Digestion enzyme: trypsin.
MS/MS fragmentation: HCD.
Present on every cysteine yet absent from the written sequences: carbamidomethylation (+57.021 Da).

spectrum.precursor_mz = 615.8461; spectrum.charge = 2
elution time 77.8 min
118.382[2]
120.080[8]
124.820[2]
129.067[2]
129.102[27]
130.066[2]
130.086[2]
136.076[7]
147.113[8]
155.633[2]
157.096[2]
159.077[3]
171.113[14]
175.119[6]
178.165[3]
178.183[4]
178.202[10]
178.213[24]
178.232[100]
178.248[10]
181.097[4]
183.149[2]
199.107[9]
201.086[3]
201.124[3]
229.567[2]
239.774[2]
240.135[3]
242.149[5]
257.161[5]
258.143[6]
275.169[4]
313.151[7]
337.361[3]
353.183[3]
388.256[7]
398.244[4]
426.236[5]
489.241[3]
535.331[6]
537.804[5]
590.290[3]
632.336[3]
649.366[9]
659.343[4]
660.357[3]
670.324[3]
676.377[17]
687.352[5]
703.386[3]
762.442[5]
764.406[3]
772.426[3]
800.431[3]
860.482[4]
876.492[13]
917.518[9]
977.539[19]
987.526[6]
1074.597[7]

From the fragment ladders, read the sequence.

The 2+ precursor ion, m/z 615.8461, has neutral mass 1229.678 Da.

y series read C-terminus first; origin at water plus a proton (19.018):
y1 147.113: +128.095 = K
y2 275.169: +128.056 = Q
y3 388.256: +113.087 = L/I
y4 535.331: +147.075 = F
y5 649.366: +114.035 = N
y6 762.442: +113.076 = L/I
y7 876.492: +114.050 = N
y8 977.539: +101.047 = T
y9 1074.597: +97.058 = P
Gap from the last y ion to MH+: 156.09 = a gap that fits R, or G + V (order open)

These steps get as far as <gap 156.09>PTNLNFLQK, leaving the gaps open. Any L could be I.

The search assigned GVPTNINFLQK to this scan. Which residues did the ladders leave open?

The gap of 156.09 is GV, calculated 156.090.
The peptide's calculated mass is 1229.677 Da.

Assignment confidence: firm
Fragment ions: 120.08: imm F | 129.10: a2 | 130.09: y1-NH3 | 147.11: y1 | 157.10: b2 | 257.16: y2-H2O | 258.14: y2-NH3 | 275.17: y2 | 313.15: PTN internal | 388.26: y3 | 426.24: PTNI internal | 535.33: y4 | 537.80: y9²⁺ | 632.34: y5-NH3 | 649.37: y5 | 762.44: y6 | 876.49: y7 | 977.54: y8 | 1074.60: y9